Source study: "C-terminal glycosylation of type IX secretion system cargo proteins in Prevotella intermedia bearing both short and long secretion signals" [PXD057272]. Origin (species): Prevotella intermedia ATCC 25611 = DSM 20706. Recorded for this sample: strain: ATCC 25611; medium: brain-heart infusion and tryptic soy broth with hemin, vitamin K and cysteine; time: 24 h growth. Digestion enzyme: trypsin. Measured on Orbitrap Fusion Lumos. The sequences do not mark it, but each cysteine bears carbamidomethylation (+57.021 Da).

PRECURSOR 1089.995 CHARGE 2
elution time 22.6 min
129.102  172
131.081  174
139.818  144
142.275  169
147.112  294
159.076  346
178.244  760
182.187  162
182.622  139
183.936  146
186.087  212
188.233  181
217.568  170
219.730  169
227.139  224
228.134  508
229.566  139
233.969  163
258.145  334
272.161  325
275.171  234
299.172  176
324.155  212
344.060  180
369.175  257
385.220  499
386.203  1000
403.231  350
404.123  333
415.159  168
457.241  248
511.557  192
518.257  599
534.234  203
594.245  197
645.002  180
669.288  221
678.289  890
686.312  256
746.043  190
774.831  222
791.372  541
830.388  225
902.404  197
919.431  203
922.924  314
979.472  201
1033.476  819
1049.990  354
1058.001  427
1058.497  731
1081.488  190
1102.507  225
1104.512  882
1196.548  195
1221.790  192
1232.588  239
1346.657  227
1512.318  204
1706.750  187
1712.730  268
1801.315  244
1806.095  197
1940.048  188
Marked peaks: 147.112 -> y1 +K; 275.171 -> y2 +Q; 403.231 -> y3 +Q; 518.257 -> y4 +D; 678.289 -> y5 +C; 791.372 -> y6 +L; 919.431 -> y7 +Q; 1033.476 -> y8 +N; 1104.512 -> y9 +A; 1346.657 -> y11 +NK; 159.076 -> b2 +SA; 272.161 -> b3 +L; 386.203 -> b4 +N; 457.241 -> b5 +A; 686.312 -> b7 +ND; 129.102 -> y1-H2O; 258.145 -> y2-NH3; 385.220 -> y3-H2O; 902.404 -> y7-NH3; 369.175 -> b4-NH3; 669.288 -> b7-NH3; 131.081 -> a2; 1058.001 -> precursor-CH4SO²⁺; 1081.488 -> precursor-NH3²⁺; 186.087 -> NA internal; 228.134 -> LN internal; 299.172 -> ALN internal; 404.123 -> CDQ internal; 415.159 -> NAND internal; 1058.497 -> precursor-CH4SO²⁺ isotope
Putative IDs:
- SALNANDM[Oxidation]NKANQLCDQQK, 99%
PTMs: oxidation on M8
Intensity explained: 62%